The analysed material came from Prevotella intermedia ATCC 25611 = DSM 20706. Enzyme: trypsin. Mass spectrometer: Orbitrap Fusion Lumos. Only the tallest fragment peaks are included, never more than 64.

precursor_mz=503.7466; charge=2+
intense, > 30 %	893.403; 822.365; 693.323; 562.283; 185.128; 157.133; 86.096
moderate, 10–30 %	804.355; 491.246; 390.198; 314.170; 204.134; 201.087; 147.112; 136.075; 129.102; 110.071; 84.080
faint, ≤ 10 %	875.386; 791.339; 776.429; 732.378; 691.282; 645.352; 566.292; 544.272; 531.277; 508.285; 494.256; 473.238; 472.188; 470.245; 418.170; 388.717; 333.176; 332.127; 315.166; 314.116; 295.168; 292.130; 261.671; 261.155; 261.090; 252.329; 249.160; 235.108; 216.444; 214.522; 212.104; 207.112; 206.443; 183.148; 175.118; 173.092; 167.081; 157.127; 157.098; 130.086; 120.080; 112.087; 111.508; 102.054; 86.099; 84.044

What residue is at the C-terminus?
Residue: lysine (K).

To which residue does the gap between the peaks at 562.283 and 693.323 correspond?
The spacing of 131.040 matches methionine (M), whose residue mass is 131.040.

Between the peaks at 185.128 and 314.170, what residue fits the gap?
Difference 129.042, in line with glutamate (E) (residue mass 129.043).

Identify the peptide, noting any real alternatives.
IAEMATGEGK
Confidence: confident

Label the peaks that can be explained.
- 84.044: imm(E-H2O)
- 84.080: imm(K-NH3)
- 86.096: imm(L/I)
- 102.054: imm(E)
- 129.102: y1-H2O
- 130.086: y1-NH3
- 147.112: y1
- 157.133: a2
- 173.092: internal AT
- 185.128: b2
- 201.087: internal AE
- 204.134: y2
- 261.090: internal EM
- 314.116: internal AEM-H2O
- 314.170: b3
- 315.166: y3-H2O
- 332.127: internal AEM
- 333.176: y3
- 390.198: y4
- 473.238: y5-H2O
- 491.246: y5
- 544.272: y6-H2O
- 562.283: y6
- 693.323: y7
- 804.355: y8-H2O
- 822.365: y8
- 875.386: y9-H2O
- 893.403: y9

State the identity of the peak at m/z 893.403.
m/z 893.403 is assigned as y9, that is, the last 9 residues (AEMATGEGK), charge 1+.

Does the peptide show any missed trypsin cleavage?
None were missed.